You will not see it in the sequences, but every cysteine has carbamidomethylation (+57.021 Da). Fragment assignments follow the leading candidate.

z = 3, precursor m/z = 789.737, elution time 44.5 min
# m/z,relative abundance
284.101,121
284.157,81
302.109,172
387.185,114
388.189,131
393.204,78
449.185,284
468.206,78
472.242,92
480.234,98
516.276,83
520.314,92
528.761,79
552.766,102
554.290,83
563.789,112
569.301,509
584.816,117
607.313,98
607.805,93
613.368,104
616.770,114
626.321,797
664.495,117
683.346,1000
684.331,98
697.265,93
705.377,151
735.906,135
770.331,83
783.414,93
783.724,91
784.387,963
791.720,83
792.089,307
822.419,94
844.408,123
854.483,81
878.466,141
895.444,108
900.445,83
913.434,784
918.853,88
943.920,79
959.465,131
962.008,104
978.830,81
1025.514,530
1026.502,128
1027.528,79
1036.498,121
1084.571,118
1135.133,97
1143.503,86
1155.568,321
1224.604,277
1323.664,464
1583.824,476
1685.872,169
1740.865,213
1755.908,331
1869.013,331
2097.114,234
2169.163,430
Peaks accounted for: 569.301 -> y5+; 626.321 -> y6+ +G; 683.346 -> y7+ +G; 784.387 -> y8+ +T; 913.434 -> y9+ +E; 1026.502 -> y10+ +L; 302.109 -> b2+ +DW; 449.185 -> b3+ +F; 959.465 -> b8+; 480.234 -> b8++; 528.761 -> b9++ +P; 1155.568 -> b10+ +V; 1583.824 -> b14+; 895.444 -> y9-H2O+; 554.290 -> y11-H2O++; 284.101 -> b2-H2O+; 1224.604 -> b11-H2O+; 1323.664 -> b12-H2O+; 783.414 -> b14-H2O++; 783.724 -> precursor-H2O+++; 284.157 -> PVS internal
Proposed peptide: DWFKPGLDPVSVLETGGPPEAR (likely) or DWFKPGLDPVSVIETGGPPEAR (long shot)
The I/L forms fit the peaks equally well.
Measured neutral mass: 2366.189 Da

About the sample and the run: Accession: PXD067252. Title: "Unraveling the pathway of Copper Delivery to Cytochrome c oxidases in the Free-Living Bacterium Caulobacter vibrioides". Sample: Caulobacter vibrioides NA1000. The sample: strain: NA1000; material: whole cells. Digestion: trypsin. The mass spectrometer was timsTOF Pro.